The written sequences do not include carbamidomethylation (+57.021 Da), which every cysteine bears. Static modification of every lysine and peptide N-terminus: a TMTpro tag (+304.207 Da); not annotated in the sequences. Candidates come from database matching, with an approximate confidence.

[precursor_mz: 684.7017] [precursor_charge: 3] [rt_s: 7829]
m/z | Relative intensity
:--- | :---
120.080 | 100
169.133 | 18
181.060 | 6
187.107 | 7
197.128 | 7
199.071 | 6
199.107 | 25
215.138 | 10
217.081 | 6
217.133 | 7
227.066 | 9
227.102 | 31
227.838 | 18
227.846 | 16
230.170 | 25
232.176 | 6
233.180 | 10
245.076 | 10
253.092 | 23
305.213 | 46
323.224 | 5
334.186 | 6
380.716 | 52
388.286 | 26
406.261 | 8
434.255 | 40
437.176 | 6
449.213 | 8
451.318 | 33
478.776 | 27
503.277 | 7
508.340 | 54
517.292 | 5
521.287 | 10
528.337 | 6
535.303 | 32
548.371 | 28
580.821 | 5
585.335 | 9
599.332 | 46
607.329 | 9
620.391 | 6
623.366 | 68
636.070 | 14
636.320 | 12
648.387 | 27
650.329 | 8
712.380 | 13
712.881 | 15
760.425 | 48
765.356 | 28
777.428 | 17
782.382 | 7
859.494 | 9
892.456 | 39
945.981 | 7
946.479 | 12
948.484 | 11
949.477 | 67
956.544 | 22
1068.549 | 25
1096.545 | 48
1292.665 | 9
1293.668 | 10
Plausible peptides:
#1 ETLEDGFPVHDGK (99%)
Formula: C79[13C]14H144N18[15N]4O29; Calculated mass: 2051.0821 Da; Error: +0.6 ppm; Intensity explained: 67%; Bonds covered: 12 of 12; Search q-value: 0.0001; Taxon: Homo sapiens; Order taken from the database: none
Fragment assignments: {"y1 +K": 451.318, "y2 +G": 508.340, "y3 +D": 623.366, "y4 +H": 760.425, "y4^2": 380.716, "y5 +V": 859.494, "y6 +P": 956.544, "y6^2": 478.776, "y8^2 +GF": 580.821, "b1 +E": 434.255, "b2 +T": 535.303, "b3 +L": 648.387, "b4 +E": 777.428, "b5 +D": 892.456, "b6 +G": 949.477, "b7 +F": 1096.545, "b9 +PV": 1292.665, "b2-18": 517.292, "a1": 406.261, "a3": 620.391, "a7": 1068.549, "int. PV-28": 169.133, "int. PV": 197.128, "int. TL": 215.138, "int. ED-28": 217.081, "int. ED-18": 227.066, "int. ED": 245.076, "int. HD": 253.092, "int. PVH": 334.186, "int. PVHD": 449.213, "F immonium": 120.080, "intact tag": 305.213, "b9 iso1": 1293.668}

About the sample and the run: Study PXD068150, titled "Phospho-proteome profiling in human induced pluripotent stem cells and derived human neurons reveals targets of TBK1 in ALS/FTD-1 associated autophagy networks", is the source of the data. The biological material was derived from Homo sapiens. The sample: method: TMTpro 18-plex, Orbitrap HCD MS2. enzyme=trypsin. The method of fragmentation was HCD.